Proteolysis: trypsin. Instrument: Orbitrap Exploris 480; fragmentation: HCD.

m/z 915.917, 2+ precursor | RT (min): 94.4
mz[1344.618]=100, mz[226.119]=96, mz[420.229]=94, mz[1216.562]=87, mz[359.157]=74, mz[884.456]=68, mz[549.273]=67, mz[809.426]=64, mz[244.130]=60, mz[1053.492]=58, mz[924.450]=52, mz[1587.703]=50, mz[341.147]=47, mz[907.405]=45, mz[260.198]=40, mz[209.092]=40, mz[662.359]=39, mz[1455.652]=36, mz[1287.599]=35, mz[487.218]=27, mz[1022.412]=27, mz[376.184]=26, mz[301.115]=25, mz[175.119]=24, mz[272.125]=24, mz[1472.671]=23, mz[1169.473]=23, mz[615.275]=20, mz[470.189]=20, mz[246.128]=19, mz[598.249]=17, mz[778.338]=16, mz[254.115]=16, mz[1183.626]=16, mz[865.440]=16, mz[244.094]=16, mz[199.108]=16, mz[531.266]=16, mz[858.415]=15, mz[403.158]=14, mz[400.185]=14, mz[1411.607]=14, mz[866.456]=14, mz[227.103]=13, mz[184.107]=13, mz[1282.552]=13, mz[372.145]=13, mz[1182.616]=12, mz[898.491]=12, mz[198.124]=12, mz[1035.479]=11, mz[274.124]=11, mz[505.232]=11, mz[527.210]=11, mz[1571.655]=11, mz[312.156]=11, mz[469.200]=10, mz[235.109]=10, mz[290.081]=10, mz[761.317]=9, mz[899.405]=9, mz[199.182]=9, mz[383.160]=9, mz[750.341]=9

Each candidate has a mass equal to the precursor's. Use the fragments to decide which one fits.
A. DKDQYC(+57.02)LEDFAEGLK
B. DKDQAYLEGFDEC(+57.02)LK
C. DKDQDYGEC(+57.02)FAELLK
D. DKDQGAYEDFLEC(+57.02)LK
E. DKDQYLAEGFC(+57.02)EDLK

D: DKDQGAYEDFLEC(+57.02)LK.

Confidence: high, 99%
Peak labels: 1344.618 [y(11)] | 226.119 [b(2)-H2O] | 420.229 [y(3)] | 1216.562 [y(9)] | 359.157 [b(3)] | 549.273 [y(4)] | 809.426 [y(6)] | 244.130 [b(2)] | 1053.492 [y(8)] | 924.450 [y(7)] | 1587.703 [y(13)] | 341.147 [b(3)-H2O] | 907.405 [precursor-NH3++] | 260.198 [y(2)] | 662.359 [y(5)] | 1455.652 [y(12)-NH3] | 1287.599 [y(10)] | 487.218 [b(4)] | 1022.412 [b(9)] | 301.115 [internal DQG] | 1472.671 [y(12)] | 1169.473 [b(10)] | 615.275 [b(6)] | 470.189 [b(4)-NH3] | 246.128 [internal C(+57.02)L-CO] | 598.249 [b(6)-NH3] | 778.338 [b(7)] | 244.094 [internal DQ] | 531.266 [y(4)-H2O] | 1411.607 [b(12)] | 227.103 [b(2)-NH3] | 1282.552 [b(11)] | 1035.479 [y(8)-H2O] | 274.124 [internal C(+57.02)L] | 505.232 [internal EDFL] | 527.210 [b(5)-NH3] | 469.200 [b(4)-H2O] | 235.109 [internal AY] | 290.081 [internal EC(+57.02)] | 761.317 [b(7)-NH3] | 750.341 [a(7)]